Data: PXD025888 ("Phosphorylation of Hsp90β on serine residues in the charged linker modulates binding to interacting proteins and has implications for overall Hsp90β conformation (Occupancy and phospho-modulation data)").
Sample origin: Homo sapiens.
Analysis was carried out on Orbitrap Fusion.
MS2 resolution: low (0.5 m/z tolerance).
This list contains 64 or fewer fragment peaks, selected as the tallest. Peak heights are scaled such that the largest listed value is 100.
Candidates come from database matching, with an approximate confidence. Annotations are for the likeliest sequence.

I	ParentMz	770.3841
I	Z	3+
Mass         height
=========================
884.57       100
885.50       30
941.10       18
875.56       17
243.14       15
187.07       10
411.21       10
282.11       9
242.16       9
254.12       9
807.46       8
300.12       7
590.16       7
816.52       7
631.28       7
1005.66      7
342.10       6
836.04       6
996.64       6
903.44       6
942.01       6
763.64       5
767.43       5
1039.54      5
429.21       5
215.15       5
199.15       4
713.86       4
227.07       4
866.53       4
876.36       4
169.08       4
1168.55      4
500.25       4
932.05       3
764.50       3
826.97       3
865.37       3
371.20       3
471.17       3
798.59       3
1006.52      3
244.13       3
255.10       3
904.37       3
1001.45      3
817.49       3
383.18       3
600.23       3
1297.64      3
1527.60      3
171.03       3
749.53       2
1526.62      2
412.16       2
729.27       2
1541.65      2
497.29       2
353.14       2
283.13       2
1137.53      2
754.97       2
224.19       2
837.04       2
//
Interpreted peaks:
ion	m/z
y14^2+	884.57
y15^2+	941.10
y14-18^2+	875.56
b2	187.07
b4-18	411.21
b3-18	282.11
y2	242.16
b3	300.12
y5	631.28
y16^2+	1005.66
y13^2+	836.04
y7	903.44
y6	767.43
y8	1039.54
b4	429.21
y11^2+	713.86
b2-18	169.08
y9	1168.55
y4	500.25
b8-18	865.37
y3	371.20
y7 M+1	904.37
y10	1297.64
b4-18 M+1	412.16
y12	1541.65
y3-18	353.14
y2-18	224.19
Likeliest peptide: EGLELPEDEEEK(+8)K(+8)K(+8)MEESK(+8)
Reliability: 99%
Lower-ranked matches: n/a
Modifications: a heavy SILAC label on K12, a heavy SILAC label on K13, a heavy SILAC label on K14 and a heavy SILAC label on K19
Elemental formula: C71[13C]24H157N15[15N]8O39S
Calculated mass: 2308.1298 Da
Share of listed intensity explained: 59%
Bond coverage: 16 of 18